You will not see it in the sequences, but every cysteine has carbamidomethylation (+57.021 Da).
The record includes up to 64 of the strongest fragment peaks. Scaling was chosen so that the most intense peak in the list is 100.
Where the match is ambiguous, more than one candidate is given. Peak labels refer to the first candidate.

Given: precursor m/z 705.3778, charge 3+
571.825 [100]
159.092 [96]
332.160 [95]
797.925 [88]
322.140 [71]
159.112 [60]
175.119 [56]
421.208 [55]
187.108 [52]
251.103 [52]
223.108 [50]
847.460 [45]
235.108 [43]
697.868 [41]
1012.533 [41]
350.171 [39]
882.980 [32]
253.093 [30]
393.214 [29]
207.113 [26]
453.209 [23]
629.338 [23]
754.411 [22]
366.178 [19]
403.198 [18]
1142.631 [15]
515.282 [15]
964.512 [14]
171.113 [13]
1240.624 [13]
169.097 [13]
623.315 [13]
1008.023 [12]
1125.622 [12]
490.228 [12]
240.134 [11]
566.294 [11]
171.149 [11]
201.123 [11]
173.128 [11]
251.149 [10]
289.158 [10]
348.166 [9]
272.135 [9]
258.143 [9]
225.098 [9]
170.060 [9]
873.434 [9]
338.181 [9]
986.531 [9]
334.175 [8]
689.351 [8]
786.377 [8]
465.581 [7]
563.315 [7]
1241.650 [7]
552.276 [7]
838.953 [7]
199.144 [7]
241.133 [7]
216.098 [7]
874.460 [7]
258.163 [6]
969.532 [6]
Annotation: 159.112 a2; 169.097 b2-H2O; 171.113 internal AV; 173.128 internal SL-CO; 175.119 y1; 187.108 b2; 201.123 internal SL; 207.113 internal YA-CO; 223.108 internal SY-CO; 225.098 internal HD-CO; 235.108 internal YA; 240.134 internal AVS-H2O; 251.103 internal SY; 251.149 internal LH; 253.093 internal HD; 258.143 internal AVS; 272.135 y2-NH3; 289.158 y2; 322.140 internal SYA; 332.160 b3-H2O; 334.175 internal YAV; 338.181 internal SLH; 350.171 b3; 366.178 internal LHD; 393.214 a4; 403.198 b4-H2O; 421.208 b4; 453.209 internal SLHD; 515.282 y9^2+; 563.315 y10-NH3^2+; 571.825 y10^2+; 629.338 y11^2+; 689.351 y12-NH3^2+; 697.868 y12^2+; 754.411 y13^2+; 797.925 y14^2+; 838.953 y15-NH3^2+; 847.460 y15^2+; 874.460 y16-NH3^2+; 882.980 y16^2+; 964.512 y17^2+; 1008.023 y18^2+; 1012.533 y9-NH3; 1125.622 y10-NH3
Best hit: VSYAVSLHDLPARPTAFNR
Certainty: 99%
Chemical formula: C95H148N28O27
Calculated monoisotopic mass: 2113.1069 Da
Error: +2.2 ppm
Matched intensity: 83%
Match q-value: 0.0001

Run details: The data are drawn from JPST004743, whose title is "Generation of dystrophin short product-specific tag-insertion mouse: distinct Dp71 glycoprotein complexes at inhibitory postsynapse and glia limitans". In terms of species, the sample is from Mus musculus. Protease: trypsin. Instrument = Q Exactive; fragmentation = HCD.